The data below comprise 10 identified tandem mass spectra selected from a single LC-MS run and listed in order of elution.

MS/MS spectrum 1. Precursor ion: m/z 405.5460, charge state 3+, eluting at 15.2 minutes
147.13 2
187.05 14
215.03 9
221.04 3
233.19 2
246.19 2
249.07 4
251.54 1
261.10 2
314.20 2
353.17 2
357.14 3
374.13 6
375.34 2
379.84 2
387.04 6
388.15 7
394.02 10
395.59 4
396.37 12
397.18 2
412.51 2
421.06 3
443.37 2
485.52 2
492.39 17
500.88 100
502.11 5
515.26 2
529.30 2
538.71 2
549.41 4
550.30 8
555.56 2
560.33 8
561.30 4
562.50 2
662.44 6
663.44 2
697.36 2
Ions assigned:
m/z 187.05: a2
m/z 215.03: b2
m/z 246.19: y2
m/z 374.13: y3
m/z 421.06: b7++
m/z 500.88: y8++
m/z 550.30: y9++
Putative peptide: DVDRLNQQAR 99%

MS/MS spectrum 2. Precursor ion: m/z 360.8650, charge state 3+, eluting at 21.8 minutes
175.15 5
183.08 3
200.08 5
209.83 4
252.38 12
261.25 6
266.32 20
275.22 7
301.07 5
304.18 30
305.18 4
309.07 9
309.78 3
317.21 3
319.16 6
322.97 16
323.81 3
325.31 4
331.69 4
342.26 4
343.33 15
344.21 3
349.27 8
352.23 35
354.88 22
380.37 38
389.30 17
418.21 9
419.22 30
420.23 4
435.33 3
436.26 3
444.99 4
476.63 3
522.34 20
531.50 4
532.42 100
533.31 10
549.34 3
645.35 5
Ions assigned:
m/z 175.15: y1
m/z 183.08: b2-NH3
m/z 200.08: b2
m/z 266.32: b5-H2O++
m/z 275.22: b5++
m/z 304.18: y2
m/z 319.16: b3-H2O
m/z 322.97: b6-H2O++ or y5++
m/z 331.69: b6++
m/z 354.88: p-H2O+++
m/z 380.37: b7-H2O++
m/z 389.30: b7++
m/z 418.21: b4-H2O
m/z 419.22: y3
m/z 420.23: y3 isotope
m/z 436.26: b4
m/z 532.42: y4
m/z 533.31: y4 isotope
m/z 549.34: b5
m/z 645.35: y5
Putative peptide: QAHVLLDER 99%

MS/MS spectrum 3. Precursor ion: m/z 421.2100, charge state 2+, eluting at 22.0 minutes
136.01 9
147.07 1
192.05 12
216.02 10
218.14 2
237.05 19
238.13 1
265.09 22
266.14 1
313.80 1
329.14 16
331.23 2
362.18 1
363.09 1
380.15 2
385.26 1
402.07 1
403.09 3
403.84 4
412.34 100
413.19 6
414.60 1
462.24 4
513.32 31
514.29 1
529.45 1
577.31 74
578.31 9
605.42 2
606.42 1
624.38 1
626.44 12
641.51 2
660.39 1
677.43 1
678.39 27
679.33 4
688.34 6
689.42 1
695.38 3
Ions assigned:
m/z 218.14: y2
m/z 237.05: a2
m/z 265.09: b2
m/z 331.23: y3
m/z 412.34: p-H2O++
m/z 462.24: y4
m/z 577.31: y5
m/z 578.31: y5 isotope
m/z 678.39: y6
m/z 679.33: y6 isotope
m/z 695.38: b6
Putative peptide: YTDMIAK 99%

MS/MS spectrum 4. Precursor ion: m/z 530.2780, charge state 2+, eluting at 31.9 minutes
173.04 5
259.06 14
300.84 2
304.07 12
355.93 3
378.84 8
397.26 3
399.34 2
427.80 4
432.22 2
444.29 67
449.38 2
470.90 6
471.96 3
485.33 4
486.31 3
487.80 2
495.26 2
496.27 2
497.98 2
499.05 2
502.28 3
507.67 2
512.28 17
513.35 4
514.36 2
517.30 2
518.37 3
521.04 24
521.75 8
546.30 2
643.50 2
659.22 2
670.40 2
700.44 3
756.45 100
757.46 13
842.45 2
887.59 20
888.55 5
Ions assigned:
m/z 173.04: b2
m/z 304.07: b3
m/z 378.84: y7++
m/z 432.22: y4
m/z 444.29: y8++
m/z 521.04: p-H2O++
m/z 546.30: y5
m/z 756.45: y7
m/z 757.46: y7 isotope
m/z 842.45: b8
m/z 887.59: y8
m/z 888.55: y8 isotope
Putative peptide: TAMPLNVDAK 99%

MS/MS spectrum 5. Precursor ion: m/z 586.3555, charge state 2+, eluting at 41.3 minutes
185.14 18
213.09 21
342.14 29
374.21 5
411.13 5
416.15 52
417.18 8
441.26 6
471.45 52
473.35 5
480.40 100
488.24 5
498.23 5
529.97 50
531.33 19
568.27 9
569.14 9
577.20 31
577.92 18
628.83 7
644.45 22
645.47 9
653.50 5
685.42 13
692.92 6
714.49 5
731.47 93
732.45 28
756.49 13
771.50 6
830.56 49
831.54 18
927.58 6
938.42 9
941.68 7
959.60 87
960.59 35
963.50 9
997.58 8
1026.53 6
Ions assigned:
m/z 185.14: a2
m/z 213.09: b2
m/z 342.14: b3
m/z 416.15: y3 or y7++
m/z 441.26: b4
m/z 471.45: y8-H2O++
m/z 480.40: y8++
m/z 529.97: y9++
m/z 531.33: y4
m/z 577.20: p-H2O++
m/z 644.45: y5
m/z 645.47: y5 isotope
m/z 714.49: y6-NH3
m/z 731.47: y6
m/z 732.45: y6 isotope
m/z 756.49: b7
m/z 830.56: y7
m/z 831.54: y7 isotope
m/z 941.68: y8-H2O
m/z 959.60: y8
m/z 960.59: y8 isotope
m/z 997.58: b9
Putative peptide: IVEVSLDKLR 99%

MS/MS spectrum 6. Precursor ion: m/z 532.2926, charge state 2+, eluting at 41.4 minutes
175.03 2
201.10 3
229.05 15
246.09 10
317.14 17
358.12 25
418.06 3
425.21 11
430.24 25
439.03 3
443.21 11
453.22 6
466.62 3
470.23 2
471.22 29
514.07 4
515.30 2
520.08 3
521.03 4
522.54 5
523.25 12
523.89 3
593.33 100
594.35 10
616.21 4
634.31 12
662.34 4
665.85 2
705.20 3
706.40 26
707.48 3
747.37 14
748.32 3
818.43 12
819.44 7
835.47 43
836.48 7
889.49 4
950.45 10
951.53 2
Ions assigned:
m/z 175.03: y1
m/z 201.10: a2
m/z 229.05: b2
m/z 246.09: y2
m/z 317.14: y3
m/z 358.12: b3
m/z 430.24: y4
m/z 443.21: a4
m/z 453.22: b4-H2O
m/z 471.22: b4
m/z 523.25: p-H2O++
m/z 593.33: y5
m/z 594.35: y5 isotope
m/z 616.21: b5-H2O
m/z 634.31: b5
m/z 706.40: y6
m/z 707.48: y6 isotope
m/z 747.37: b6
m/z 748.32: b6 isotope
m/z 818.43: b7
m/z 819.44: b7 isotope
m/z 835.47: y7
m/z 836.48: y7 isotope
m/z 889.49: b8
m/z 950.45: y8
m/z 951.53: y8 isotope
Putative peptide: IDEIYLAAR 99%

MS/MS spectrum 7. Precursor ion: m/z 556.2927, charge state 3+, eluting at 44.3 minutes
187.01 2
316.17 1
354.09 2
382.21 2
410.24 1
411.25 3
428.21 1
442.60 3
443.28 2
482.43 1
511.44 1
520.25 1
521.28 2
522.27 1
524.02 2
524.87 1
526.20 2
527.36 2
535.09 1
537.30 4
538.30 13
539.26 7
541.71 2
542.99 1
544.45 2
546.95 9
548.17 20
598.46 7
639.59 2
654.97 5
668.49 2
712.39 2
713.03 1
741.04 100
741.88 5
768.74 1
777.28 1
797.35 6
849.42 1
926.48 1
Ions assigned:
m/z 187.01: b2
m/z 598.46: y10++
m/z 654.97: y11++
m/z 741.04: y13++
Putative peptide: SVGDISNNLKIEYSK 90%

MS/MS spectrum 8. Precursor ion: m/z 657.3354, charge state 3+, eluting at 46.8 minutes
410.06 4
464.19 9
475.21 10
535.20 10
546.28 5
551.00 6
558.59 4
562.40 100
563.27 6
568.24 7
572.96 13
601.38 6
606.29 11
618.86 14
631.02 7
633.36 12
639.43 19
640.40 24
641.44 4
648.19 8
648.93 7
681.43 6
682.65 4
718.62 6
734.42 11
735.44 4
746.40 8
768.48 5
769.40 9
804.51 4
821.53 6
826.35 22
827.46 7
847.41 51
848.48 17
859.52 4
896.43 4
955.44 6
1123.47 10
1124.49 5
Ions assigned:
m/z 464.19: y4
m/z 535.20: y5
m/z 562.40: y11++
m/z 572.96: b10++
m/z 601.38: b11++
m/z 606.29: y6
m/z 618.86: y12++
m/z 718.62: b13++
m/z 734.42: b6
m/z 735.44: b6 isotope
m/z 769.40: y7
m/z 826.35: y8
m/z 827.46: y8 isotope
m/z 847.41: b7 or b16++
m/z 955.44: y9
m/z 1123.47: y11
m/z 1124.49: y11 isotope
Putative peptide: LKEISYIPAEGYAAGEMK 90%

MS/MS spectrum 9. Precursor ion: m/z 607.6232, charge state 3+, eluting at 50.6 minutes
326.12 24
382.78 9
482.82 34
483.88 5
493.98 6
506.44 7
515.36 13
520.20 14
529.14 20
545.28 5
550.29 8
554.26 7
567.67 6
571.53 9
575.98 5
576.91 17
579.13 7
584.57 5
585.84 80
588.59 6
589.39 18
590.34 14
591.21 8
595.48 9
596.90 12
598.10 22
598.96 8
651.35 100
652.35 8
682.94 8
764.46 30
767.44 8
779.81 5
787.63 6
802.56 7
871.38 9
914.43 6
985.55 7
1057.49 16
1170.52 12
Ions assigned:
m/z 326.12: y5++
m/z 382.78: y6++
m/z 520.20: b11-H2O++
m/z 529.14: b11++
m/z 554.26: y4
m/z 576.91: b12-H2O++
m/z 585.84: b12++
m/z 596.90: y10++
m/z 651.35: y5
m/z 652.35: y5 isotope
m/z 682.94: y12++ or b14-H2O++
m/z 764.46: y6
m/z 871.38: b10
m/z 1057.49: b11
m/z 1170.52: b12
Putative peptide: EAGAQTAGQGWLPDYTR 90%

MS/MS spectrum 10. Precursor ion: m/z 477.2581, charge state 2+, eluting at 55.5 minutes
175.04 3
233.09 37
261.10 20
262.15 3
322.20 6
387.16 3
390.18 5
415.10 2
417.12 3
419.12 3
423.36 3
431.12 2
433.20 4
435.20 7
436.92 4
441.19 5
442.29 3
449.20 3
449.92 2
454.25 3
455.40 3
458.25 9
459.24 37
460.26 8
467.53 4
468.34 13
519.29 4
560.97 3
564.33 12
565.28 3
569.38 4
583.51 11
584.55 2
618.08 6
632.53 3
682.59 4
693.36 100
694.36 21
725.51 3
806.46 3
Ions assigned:
m/z 175.04: y1
m/z 233.09: a2
m/z 261.10: b2
m/z 322.20: y2
m/z 390.18: b3
m/z 435.20: y3
m/z 468.34: p-H2O++
m/z 519.29: b4
m/z 564.33: y4
m/z 565.28: y4 isotope
m/z 693.36: y5
m/z 694.36: y5 isotope
m/z 806.46: y6
Putative peptide: FIEEIFR 99%

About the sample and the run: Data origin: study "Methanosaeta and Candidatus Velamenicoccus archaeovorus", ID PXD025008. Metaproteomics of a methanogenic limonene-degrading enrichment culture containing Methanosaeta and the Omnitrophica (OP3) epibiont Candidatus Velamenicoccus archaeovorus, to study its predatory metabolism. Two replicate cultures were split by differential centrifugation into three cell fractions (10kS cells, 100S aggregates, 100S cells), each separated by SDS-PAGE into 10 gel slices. Sample conditions: run type: fraction series; organism: Methanosaeta and Candidatus Velamenicoccus archaeovorus (enrichment culture); material: cells; medium: methanogenic medium with limonene as carbon source; extract: 10 000 S pellet (10kS cells); fraction: gel slice 01. The proteins were cleaved with trypsin. Spectra were recorded on LTQ Orbitrap Velos using CID fragmentation. Fragment masses are of low resolution, good to about 0.5 m/z.